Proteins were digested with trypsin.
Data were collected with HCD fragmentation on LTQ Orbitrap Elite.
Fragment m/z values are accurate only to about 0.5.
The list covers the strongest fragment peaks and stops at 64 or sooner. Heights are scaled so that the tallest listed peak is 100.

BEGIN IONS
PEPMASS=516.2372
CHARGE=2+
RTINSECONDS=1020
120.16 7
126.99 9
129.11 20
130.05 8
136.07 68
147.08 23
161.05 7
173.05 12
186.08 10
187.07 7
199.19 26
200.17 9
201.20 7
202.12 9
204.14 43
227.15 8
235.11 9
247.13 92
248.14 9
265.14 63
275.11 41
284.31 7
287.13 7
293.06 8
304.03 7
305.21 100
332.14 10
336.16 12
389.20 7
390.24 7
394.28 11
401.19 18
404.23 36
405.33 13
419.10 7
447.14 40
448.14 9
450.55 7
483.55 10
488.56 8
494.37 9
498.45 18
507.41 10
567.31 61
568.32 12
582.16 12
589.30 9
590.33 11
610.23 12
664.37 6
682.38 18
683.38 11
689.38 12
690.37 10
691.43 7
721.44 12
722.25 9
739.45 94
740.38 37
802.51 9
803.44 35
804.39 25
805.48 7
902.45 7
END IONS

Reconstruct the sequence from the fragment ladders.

The uncharged mass of the precursor at m/z 516.2372 (2+) is 1030.460 Da.

Start at 19.018 (water plus a proton) and follow the y series from the C-terminus:
y1 147.08: +128.06 = K/Q
y2 204.14: +57.06 = G
y3 305.21: +101.07 = T
y4 404.23: +99.02 = V
y5 567.31: +163.08 = Y
y6 682.38: +115.07 = D
y7 739.45: +57.07 = G
y8 902.45: +163.00 = Y
Interval from the last y ion to the full peptide (MH+): 129.02 = E

Spectrum assigned to EYGDYVTGK (calc. 1030.461 Da). These steps cannot tell K from Q.

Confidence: 99%
Fragment ions:
m/z 129.11: y1-H2O
m/z 136.07: immonium Y
m/z 147.08: y1
m/z 186.08: y2-H2O
m/z 204.14: y2
m/z 265.14: a2
m/z 275.11: b2-H2O
m/z 284.31: y5++
m/z 287.13: y3-H2O
m/z 293.06: b2
m/z 305.21: y3
m/z 332.14: b3-H2O
m/z 404.23: y4
m/z 405.33: y4 isotope
m/z 447.14: b4-H2O
m/z 448.14: b4-H2O isotope
m/z 507.41: precursor-H2O++
m/z 567.31: y5
m/z 568.32: y5 isotope
m/z 610.23: b5-H2O
m/z 664.37: y6-H2O
m/z 682.38: y6
m/z 739.45: y7
m/z 740.38: y7 isotope
m/z 902.45: y8